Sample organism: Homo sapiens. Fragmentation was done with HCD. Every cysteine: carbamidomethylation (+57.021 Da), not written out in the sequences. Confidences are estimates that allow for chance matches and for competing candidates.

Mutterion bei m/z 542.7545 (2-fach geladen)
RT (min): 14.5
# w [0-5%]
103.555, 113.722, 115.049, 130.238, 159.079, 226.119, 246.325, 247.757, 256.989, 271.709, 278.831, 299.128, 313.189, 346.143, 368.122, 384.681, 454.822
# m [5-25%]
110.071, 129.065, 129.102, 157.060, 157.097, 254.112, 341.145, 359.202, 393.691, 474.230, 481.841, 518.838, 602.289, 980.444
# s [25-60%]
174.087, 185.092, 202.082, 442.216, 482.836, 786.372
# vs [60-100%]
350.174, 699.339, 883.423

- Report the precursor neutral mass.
  The expression (m/z − 1.00728) × 2 evaluates to 1083.494 Da.

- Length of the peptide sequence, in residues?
  10 residues in total.

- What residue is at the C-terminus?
  Arginine, i.e. R.

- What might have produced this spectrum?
  NSPSPQDSPR - almost certain

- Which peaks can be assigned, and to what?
  int(SP-CO) (157.097), a2 (174.087), int(SP) (185.092), b2 (202.082), int(PQ) (226.119), int(PQD) (341.145), y6++ (350.174), y3 (359.202), y7-H2O++ (384.681), y7++ (393.691), y8++ (442.216), y4 (474.230), y5 (602.289), y6 (699.339), y7 (786.372), y8 (883.423)

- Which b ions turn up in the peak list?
  b2.